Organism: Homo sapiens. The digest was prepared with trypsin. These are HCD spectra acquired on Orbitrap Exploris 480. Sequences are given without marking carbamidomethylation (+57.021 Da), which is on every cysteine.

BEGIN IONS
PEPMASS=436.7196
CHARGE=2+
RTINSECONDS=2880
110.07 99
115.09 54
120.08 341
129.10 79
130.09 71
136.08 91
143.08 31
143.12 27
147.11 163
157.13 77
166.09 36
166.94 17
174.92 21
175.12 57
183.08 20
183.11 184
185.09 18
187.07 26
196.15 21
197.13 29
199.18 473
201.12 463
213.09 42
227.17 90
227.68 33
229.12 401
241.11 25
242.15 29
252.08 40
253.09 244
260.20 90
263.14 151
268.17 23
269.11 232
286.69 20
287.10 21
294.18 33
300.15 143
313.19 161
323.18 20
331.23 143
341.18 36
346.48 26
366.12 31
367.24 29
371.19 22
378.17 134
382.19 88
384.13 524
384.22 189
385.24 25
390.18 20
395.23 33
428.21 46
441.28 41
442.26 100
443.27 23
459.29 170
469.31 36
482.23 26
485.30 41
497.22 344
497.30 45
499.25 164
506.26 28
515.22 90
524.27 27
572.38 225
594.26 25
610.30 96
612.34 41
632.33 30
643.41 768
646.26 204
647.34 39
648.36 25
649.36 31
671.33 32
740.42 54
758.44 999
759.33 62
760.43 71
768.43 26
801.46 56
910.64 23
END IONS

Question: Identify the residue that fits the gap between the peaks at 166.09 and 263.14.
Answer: Observed difference: 97.05. Matching residue: proline (P). Residue mass: 97.05.

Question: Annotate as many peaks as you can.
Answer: 384.13 = internal MHD, 199.18 = a2, 497.22 = y4-H2O, 120.08 = imm F, 646.26 = y5, 263.14 = y2, 378.17 = y3, 110.07 = imm H, 610.30 = b5, 515.22 = y4, 227.17 = b2, 382.19 = internal IMH, 166.09 = y1

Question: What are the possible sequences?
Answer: IIMHDPF
Certainty: confident

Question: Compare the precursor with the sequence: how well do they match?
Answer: Calculated m/z: 436.7204; error: -1.8 ppm.